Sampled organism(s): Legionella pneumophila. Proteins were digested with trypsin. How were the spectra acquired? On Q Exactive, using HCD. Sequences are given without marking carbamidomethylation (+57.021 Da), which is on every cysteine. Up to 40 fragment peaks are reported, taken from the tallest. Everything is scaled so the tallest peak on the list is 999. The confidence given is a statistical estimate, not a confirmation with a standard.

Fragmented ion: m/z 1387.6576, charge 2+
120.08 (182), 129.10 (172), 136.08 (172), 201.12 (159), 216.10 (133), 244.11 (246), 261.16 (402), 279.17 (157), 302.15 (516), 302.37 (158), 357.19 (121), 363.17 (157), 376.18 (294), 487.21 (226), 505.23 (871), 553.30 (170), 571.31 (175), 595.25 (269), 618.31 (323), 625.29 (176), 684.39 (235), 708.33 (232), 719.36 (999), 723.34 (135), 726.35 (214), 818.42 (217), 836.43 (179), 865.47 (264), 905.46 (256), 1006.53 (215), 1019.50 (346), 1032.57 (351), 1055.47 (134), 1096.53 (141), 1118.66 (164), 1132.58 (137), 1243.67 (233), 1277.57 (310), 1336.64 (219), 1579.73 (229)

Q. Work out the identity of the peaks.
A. 261.16 is y2 +NK, 376.18 is y3 +D, 505.23 is y4 +E, 618.31 is y5 +I, 719.36 is y6 +T, 818.42 is y7 +V, 905.46 is y8 +S, 1019.50 is y9 +N, 1132.58 is y10 +I, 1336.64 is y12 +GM(ox), 1579.73 is y14 +DQ, 201.12 is b2 +IS, 726.35 is b6, 1096.53 is b9 +LQE, 129.10 is y1-18, 487.21 is y4-18, 708.33 is b6-18, 216.10 is int(SQ), 363.17 is int(SQF), 120.08 is imm(F), 136.08 is imm(Y)

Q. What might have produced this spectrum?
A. ISYSQFLQEVDQGM(ox)INSVTIEDNK
P(correct): 99%

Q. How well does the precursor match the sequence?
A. The theoretical value, m/z 1387.6631, yields a relative error of -4.0 ppm.

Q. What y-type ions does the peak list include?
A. y2, y3, y4, y5, y6, y7, y8, y9, y10, y12 and y14.